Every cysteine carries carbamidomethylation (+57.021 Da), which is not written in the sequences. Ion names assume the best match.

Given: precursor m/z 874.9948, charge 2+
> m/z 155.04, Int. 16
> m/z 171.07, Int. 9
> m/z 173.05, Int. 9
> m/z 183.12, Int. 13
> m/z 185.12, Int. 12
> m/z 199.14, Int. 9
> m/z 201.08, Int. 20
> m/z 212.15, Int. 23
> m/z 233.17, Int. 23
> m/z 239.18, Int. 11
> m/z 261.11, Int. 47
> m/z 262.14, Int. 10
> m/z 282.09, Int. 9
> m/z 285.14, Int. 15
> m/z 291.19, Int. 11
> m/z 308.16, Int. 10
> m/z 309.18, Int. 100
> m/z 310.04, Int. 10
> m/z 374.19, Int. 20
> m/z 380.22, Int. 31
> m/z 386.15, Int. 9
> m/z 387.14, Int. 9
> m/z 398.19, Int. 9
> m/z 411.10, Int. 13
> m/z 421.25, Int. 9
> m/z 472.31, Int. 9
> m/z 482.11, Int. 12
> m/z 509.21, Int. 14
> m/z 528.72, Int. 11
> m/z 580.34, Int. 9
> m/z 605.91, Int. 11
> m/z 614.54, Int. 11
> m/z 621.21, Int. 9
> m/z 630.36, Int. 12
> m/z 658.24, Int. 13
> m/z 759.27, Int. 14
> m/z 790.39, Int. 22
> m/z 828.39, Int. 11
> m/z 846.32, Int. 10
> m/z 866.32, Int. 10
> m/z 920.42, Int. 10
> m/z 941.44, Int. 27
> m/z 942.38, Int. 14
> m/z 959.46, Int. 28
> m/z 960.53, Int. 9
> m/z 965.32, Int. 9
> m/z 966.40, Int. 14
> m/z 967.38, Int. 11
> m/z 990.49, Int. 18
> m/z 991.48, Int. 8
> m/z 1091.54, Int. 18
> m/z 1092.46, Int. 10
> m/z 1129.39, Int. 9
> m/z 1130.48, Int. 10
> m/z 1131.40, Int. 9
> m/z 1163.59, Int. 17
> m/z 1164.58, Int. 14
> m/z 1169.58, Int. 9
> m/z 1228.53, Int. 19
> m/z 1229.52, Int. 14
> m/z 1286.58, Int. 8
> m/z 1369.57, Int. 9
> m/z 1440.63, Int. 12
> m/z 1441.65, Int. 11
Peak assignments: 155.04 is y1; 212.15 is y2; 309.18 is y3; 380.22 is y4; 509.21 is y5; 580.34 is y6; 790.39 is y8; 990.49 is y10; 1091.54 is y11; 1228.53 is y12; 261.11 is b2; 374.19 is b3; 658.24 is b5; 759.27 is b6; 846.32 is b7; 959.46 is b8; 1169.58 is b10; 1369.57 is b12; 1440.63 is b13; 291.19 is y3-H2O; 828.39 is b7-H2O; 941.44 is b8-H2O; 233.17 is a2; 630.36 is a5; 942.38 is b8-H2O+i; 960.53 is b8+i; 991.48 is y10+i; 1092.46 is y11+i; 1229.52 is y12+i; 1441.65 is b13+i
Peptide call: LFLFHTSLPIAEAPGK[Label:13C(6)15N(2)] 0.99
Mods: a heavy SILAC label on K16 | Chemical formula: C78[13C]6H129N17[15N]2O21 | Mass error: -0.1 ppm | Matched intensity: 61% | Source protein: Protein transport protein Sec24C (SEC24C, P53992) | Residues: 639-654 | Observed mass: 1747.975 Da | Residues the ladder does not order: L1-F2, P9-I10

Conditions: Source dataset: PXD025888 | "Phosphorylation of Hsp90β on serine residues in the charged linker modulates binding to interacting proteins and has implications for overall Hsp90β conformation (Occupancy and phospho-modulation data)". The sample analysed here came from Homo sapiens. Instrument | Orbitrap Fusion. The fragment scans are low resolution (about ±0.5 m/z).